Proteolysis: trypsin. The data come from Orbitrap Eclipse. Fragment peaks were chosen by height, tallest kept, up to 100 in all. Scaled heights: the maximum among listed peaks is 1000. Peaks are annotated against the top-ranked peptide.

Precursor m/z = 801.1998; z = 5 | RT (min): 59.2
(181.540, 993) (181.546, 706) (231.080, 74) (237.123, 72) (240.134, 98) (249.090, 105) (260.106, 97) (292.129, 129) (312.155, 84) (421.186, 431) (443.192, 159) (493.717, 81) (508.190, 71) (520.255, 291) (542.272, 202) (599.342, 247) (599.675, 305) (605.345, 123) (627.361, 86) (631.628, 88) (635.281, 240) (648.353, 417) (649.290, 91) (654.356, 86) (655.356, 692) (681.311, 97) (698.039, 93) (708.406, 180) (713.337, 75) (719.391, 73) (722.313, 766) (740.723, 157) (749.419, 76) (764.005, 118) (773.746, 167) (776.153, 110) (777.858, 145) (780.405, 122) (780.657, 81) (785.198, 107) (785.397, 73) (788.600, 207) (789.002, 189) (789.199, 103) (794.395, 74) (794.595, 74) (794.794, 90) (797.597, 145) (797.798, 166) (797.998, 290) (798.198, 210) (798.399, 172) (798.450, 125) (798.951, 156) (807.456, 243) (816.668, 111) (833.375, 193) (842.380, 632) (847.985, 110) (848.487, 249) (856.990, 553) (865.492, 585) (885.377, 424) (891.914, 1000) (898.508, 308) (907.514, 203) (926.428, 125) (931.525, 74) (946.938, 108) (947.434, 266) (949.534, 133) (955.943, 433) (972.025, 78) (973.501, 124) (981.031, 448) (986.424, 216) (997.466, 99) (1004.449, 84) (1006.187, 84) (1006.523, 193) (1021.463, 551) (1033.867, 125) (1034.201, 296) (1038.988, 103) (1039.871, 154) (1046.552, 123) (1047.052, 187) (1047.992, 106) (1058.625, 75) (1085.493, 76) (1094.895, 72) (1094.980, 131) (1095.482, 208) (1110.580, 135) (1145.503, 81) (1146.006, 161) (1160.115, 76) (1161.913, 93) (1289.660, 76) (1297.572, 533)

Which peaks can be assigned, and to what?
421.186 -> y4+, 520.255 -> y5+, 635.281 -> y6+, 722.313 -> y7+, 885.377 -> y8+, 443.192 -> y8++, 986.424 -> y9+, 493.717 -> y9++, 1085.493 -> y10+, 1297.572 -> y12+, 649.290 -> y12++, 713.337 -> y13++, 777.858 -> y14++, 842.380 -> y15++, 891.914 -> y16++, 955.943 -> y17++, 1021.463 -> y18++, 681.311 -> y18+++, 1094.980 -> y19++, 1145.503 -> y20++, 764.005 -> y20+++, 292.129 -> b2+, 542.272 -> b4+, 655.356 -> b5+, 865.492 -> b7+, 708.406 -> b12++, 807.456 -> b14++, 856.990 -> b15++, 907.514 -> b16++, 605.345 -> b16+++, 981.031 -> b17++, 654.356 -> b17+++, 1046.552 -> b18++, 698.039 -> b18+++, 1110.580 -> b19++, 740.723 -> b19+++, 1160.115 -> b20++, 773.746 -> b20+++, 1006.187 -> b26+++, 1039.871 -> b27+++, 833.375 -> y15-H2O++, 946.938 -> y17-H2O++, 947.434 -> y17-NH3++, 798.450 -> b14-H2O++, 847.985 -> b15-H2O++, 898.508 -> b16-H2O++, 972.025 -> b17-H2O++, 627.361 -> a5+, 797.597 -> prec-H2O^5, 797.798 -> prec-NH3^5, 231.080 -> TM(+15.99)-H2O internal, 249.090 -> TM(+15.99) internal, 260.106 -> MQ internal, 312.155 -> PDV internal, 508.190 -> TM(+15.99)MQ internal, 797.998 -> prec-NH3^5 M+1, 798.198 -> prec-NH3^5 M+2, 798.399 -> prec-NH3^5 M+3, 798.951 -> b14-H2O++ M+1, 1006.523 -> b26+++ M+1, 1047.052 -> b18++ M+1, 1095.482 -> y19++ M+1, 1146.006 -> y20++ M+1

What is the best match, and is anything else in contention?
YQIHIPLPPKIDPTVTM(+15.99)MQVEEKPDVTYSDVGGC(+57.02)K, 0.98